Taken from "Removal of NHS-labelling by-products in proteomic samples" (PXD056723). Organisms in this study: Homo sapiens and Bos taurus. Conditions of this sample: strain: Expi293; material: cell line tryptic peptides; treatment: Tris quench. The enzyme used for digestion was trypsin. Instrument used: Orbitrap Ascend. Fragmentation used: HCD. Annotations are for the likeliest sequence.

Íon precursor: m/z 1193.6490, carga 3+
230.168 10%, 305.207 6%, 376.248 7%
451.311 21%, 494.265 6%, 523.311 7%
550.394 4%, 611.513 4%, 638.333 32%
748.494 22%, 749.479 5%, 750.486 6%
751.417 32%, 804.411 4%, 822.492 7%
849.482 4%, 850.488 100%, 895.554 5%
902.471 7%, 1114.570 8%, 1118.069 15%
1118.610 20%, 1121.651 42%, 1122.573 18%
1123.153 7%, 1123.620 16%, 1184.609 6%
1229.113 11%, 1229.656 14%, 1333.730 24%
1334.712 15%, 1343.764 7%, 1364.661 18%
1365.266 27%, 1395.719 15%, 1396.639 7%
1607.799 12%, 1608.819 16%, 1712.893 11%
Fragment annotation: 376.248 [b1] | 523.311 [b2] | 550.394 [y2] | 748.494 [y4] | 751.417 [b4] | 850.488 [b5] | 895.554 [y5] | 1118.610 [y14(2+)] | 1121.651 [y7] | 1123.620 [b15(2+)] | 1229.656 [b17(2+)] | 1333.730 [y9] | 1343.764 [b10]
ID: (tmtpro)-AFDLVPPEAVPEQ(deam)K(tmtpro)DPDPEFPTVK(tmtpro)
P(correct): 65%
Other possibilities: (tmtpro)-AFDLVPPEAVPEQK(tmtpro)DPDPEFPTVK(tmtpro) with an M+1 precursor (confidence 20%)
Deamidation and a 13C precursor both add about 1 Da.
Protein match: Phosphopentomutase (PGM2, Q96G03)
Location: 269-292
Observed mass: 3577.925 Da